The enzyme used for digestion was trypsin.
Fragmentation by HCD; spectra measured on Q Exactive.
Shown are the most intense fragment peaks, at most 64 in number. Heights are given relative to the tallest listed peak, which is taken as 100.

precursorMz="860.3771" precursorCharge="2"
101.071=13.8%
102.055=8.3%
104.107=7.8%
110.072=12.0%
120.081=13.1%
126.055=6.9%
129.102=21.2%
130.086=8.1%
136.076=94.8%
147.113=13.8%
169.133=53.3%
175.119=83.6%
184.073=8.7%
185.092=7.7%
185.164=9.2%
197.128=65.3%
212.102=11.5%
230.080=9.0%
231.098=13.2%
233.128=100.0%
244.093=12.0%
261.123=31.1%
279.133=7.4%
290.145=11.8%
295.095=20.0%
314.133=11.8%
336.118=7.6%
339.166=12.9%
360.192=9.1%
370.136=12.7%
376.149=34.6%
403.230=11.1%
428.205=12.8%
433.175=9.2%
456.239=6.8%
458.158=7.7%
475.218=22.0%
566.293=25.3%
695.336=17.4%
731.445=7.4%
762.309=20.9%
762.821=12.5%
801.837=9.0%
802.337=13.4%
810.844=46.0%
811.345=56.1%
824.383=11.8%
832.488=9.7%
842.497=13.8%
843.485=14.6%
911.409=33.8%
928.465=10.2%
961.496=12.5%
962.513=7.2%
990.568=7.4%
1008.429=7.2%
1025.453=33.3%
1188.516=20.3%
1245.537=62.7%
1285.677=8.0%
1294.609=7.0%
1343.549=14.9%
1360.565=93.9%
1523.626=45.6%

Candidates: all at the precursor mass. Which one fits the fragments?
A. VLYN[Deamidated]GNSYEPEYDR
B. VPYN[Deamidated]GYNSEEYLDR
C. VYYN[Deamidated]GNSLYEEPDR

Option B, VPYN[Deamidated]GYNSEEYLDR.

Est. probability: 99%
Assigned peaks: 175.12: y1, 290.15: y2, 403.23: y3, 566.29: y4, 695.34: y5, 824.38: y6, 911.41: y7, 1025.45: y8, 1188.52: y9, 1245.54: y10, 1360.57: y11, 1523.63: y12, 810.84: y13^2, 197.13: b2, 360.19: b3, 475.22: b4, 1008.43: y8-NH3, 1343.55: y11-NH3, 801.84: y13-H2O^2, 802.34: y13-NH3^2, 169.13: a2, 233.13: internal PY-CO, 261.12: internal PY, 336.12: internal YN[Deamidated]G, 376.15: internal PYN[Deamidated], 433.18: internal PYN[Deamidated]G, 102.06: imm E, 136.08: imm Y, 811.35: y13^2 iso1